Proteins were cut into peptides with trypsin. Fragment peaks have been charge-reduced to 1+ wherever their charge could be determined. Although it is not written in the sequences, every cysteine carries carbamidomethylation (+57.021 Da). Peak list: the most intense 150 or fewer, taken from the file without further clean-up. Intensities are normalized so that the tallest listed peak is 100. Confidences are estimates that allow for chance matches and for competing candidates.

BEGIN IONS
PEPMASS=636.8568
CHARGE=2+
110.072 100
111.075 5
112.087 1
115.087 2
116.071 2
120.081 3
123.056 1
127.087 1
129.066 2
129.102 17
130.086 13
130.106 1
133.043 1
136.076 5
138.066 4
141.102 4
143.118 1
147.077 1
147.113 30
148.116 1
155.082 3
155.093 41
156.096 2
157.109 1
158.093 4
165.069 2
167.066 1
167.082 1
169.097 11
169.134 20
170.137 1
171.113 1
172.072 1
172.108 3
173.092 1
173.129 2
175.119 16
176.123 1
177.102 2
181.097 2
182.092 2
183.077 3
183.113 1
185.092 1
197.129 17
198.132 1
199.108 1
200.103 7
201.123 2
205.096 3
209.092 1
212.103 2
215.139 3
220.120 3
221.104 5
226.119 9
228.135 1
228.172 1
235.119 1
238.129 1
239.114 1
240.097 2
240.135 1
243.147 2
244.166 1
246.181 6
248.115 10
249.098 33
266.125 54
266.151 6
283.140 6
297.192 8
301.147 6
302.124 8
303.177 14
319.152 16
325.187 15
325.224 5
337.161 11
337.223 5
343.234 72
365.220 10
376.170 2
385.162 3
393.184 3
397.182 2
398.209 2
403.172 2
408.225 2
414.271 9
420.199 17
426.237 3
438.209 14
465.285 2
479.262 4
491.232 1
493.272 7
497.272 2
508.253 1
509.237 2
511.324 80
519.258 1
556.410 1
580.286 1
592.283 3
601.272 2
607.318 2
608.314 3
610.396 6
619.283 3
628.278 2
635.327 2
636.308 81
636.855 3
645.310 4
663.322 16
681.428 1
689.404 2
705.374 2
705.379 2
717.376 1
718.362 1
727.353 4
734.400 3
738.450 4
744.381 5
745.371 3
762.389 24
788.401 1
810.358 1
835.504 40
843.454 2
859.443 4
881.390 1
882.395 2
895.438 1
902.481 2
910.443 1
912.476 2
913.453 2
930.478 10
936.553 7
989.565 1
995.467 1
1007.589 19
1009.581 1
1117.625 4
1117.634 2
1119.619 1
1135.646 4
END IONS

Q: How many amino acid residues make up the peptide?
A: Its length is 13 residues.

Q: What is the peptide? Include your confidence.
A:
1. HQATPGAVPAPVK	very high, 99%

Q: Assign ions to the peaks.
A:
147.113	y1
246.181	y2
343.234	y3
414.271	y4
511.324	y5
610.396	y6
681.428	y7
738.450	y8
835.504	y9
936.553	y10
1007.589	y11
1135.646	y12
266.125	b2
337.161	b3
438.209	b4
592.283	b6
663.322	b7
762.389	b8
859.443	b9
930.478	b10
129.102	y1-H2O
130.086	y1-NH3
228.172	y2-H2O
325.224	y3-H2O
1117.634	y12-H2O
248.115	b2-H2O
249.098	b2-NH3
319.152	b3-H2O
420.199	b4-H2O
645.310	b7-H2O
744.381	b8-H2O
912.476	b10-H2O
913.453	b10-NH3
238.129	a2
635.327	a7
734.400	a8
902.481	a10
636.855	p++
127.087	int(PG-CO)
129.066	int(GA)
141.102	int(PA-CO)
143.118	int(AV-CO)
155.082	int(PG)
169.097	int(PA)
169.134	int(VP-CO)
171.113	int(AV)
172.108	int(QA-CO)
173.092	int(AT)
181.097	int(TP-H2O)
197.129	int(VP)
199.108	int(TP)
200.103	int(QA)
226.119	int(PGA)
228.135	int(GAV)
266.151	int(PAP)
325.187	int(PGAV)
365.220	int(VPAP)
110.072	imm H
111.075	imm H isotope
130.106	y1-H2O isotope
148.116	y1 isotope
170.137	int(VP-CO) isotope
198.132	int(VP) isotope

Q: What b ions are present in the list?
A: b2, b3, b4, b6, b7, b8, b9 and b10.

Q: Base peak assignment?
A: The ion observed at m/z 110.072 is imm H. It represents the immonium ion of histidine.